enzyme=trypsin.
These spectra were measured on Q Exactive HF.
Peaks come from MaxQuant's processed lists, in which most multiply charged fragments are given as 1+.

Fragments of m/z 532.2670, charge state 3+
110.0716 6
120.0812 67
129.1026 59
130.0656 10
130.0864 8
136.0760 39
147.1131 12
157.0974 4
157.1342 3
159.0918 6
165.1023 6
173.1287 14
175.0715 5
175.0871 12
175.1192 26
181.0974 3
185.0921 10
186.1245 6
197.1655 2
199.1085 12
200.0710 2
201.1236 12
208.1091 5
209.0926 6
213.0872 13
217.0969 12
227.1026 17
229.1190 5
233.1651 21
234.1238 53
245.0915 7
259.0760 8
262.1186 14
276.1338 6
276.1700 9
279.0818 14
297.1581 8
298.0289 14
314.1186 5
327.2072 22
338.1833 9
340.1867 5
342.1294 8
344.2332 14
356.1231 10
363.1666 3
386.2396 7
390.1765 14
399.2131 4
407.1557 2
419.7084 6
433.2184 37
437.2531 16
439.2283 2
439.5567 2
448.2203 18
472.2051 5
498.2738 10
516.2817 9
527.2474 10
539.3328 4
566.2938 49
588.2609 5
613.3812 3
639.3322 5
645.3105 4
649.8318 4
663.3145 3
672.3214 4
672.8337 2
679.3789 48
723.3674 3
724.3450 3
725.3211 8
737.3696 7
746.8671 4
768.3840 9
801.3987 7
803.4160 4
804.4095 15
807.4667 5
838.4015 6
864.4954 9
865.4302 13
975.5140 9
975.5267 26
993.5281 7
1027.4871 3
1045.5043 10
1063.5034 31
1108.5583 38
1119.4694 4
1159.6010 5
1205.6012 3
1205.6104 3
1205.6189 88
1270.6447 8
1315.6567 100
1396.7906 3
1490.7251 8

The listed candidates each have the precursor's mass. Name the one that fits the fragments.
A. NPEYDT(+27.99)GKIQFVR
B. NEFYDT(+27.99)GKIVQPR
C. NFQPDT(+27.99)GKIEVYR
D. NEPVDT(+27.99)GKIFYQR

Chosen: C (NFQPDT(+27.99)GKIEVYR). Series b and y, matched ions: 1 for A, 1 for B, 13 for C and 1 for D.

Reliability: probable
Peak assignments: y1 175.12; y2 338.18; y3 437.25; y4 566.29; y5 679.38; y5++ 340.19; y6 807.47; y7 864.50; y8 993.53; y9 1108.56; y10 1205.62; b2 262.12; b3 390.18; y8-H2O 975.53; y11-H2O 1315.66; b2-NH3 245.09; a2 234.12; int PD-CO 185.09; int GK 186.12; int EV-CO 201.12; int PD 213.09; int EV 229.12; int FQ 276.13; int PDT(+27.99) 342.13; int PDT(+27.99)GK 527.25; immonium F 120.08; immonium Y 136.08